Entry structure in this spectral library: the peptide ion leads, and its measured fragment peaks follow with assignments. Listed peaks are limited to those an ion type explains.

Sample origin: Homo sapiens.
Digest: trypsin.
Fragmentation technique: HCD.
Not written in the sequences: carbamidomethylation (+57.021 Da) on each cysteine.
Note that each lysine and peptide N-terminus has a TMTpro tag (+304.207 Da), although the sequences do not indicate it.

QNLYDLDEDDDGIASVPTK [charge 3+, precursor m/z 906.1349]
136.075, 0.09 "Y immonium"
305.215, 0.18 "cleaved tag"
325.214, 0.08 "y3 2+"
433.274, 0.08 "b1"
451.321, 0.27 "y1"
547.317, 0.16 "b2"
552.369, 0.12 "y2"
632.406, 0.06 "a3"
649.421, 1.00 "y3"
660.400, 0.30 "b3"
748.493, 0.04 "y4"
823.463, 0.22 "b4"
835.520, 0.06 "y5"
938.490, 0.28 "b5"
939.493, 0.30 "b5 iso1"
1051.576, 0.14 "b6"
1052.579, 0.18 "b6 iso1"
1166.600, 0.09 "b7"
1167.602, 0.12 "b7 iso1"
1295.632, 0.04 "b8"
1296.639, 0.06 "b8 iso1"
Confidence: high

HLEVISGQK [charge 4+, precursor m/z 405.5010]
110.071, 0.15 "H immonium"
221.641, 0.05 "b1 2+"
226.164, 0.03 "y1 2+"
278.183, 0.08 "b2 2+"
281.680, 0.06 "y2-NH3 2+"
290.191, 0.03 "y2 2+"
305.215, 1.00 "cleaved tag"
342.203, 0.04 "int(LEV)"
342.704, 0.46 "b3 2+"
392.238, 0.17 "b4 2+"
414.279, 0.02 "a1"
442.273, 0.15 "b1"
451.320, 0.31 "y1"
483.290, 0.01 "b6-H2O 2+"
555.359, 0.05 "b2"
562.352, 0.07 "y2-NH3"
580.360, 0.04 "y8-H2O 2+"
619.375, 0.02 "y3-NH3"
684.400, 0.09 "b3"
783.467, 0.03 "b4"
Confidence: fairly high

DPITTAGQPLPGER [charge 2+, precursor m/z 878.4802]
175.119, 0.10 "y1"
284.124, 0.03 "int(PGE)"
305.215, 0.11 "cleaved tag"
420.242, 0.56 "b1"
441.209, 0.12 "y4-NH3"
458.235, 0.13 "y4"
517.292, 0.02 "b2"
602.384, 0.03 "a3"
630.381, 0.07 "b3"
651.342, 0.03 "y6-NH3"
668.371, 0.11 "y6"
853.451, 0.07 "y8"
903.510, 0.02 "b6"
924.487, 0.05 "y9"
960.533, 0.05 "b7"
1025.535, 0.05 "y10"
1088.591, 0.07 "b8"
1126.583, 0.09 "y11"
1318.710, 0.03 "y13-H2O"
1319.696, 0.02 "y13-NH3"
1336.717, 1.00 "y13"
Confidence: high

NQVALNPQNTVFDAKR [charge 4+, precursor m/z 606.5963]
120.081, 0.58 "F immonium"
175.118, 0.14 "y1"
226.118, 0.11 "int(PQ)"
305.215, 0.17 "cleaved tag"
339.733, 0.12 "y3 2+"
340.161, 0.05 "int(NPQ)"
419.258, 0.22 "b1"
470.779, 0.05 "y5 2+"
519.318, 0.08 "a2"
547.313, 1.00 "b2"
570.838, 0.07 "y7 2+"
618.388, 0.08 "a3"
627.859, 0.17 "y8 2+"
628.360, 0.22 "y8 2+ iso1"
646.384, 0.36 "b3"
678.456, 0.08 "y3"
683.377, 0.08 "y9-NH3 2+"
691.888, 0.09 "y9 2+"
692.390, 0.12 "y9 2+ iso1"
717.421, 0.59 "b4"
731.904, 0.06 "y10-NH3 2+"
740.414, 0.37 "y10 2+"
740.915, 0.57 "y10 2+ iso1"
797.437, 0.06 "y11 2+"
797.937, 0.11 "y11 2+ iso1"
830.506, 0.10 "b5"
940.553, 0.06 "y5"
944.548, 0.05 "b6"
1254.712, 0.06 "y8"
Confidence: high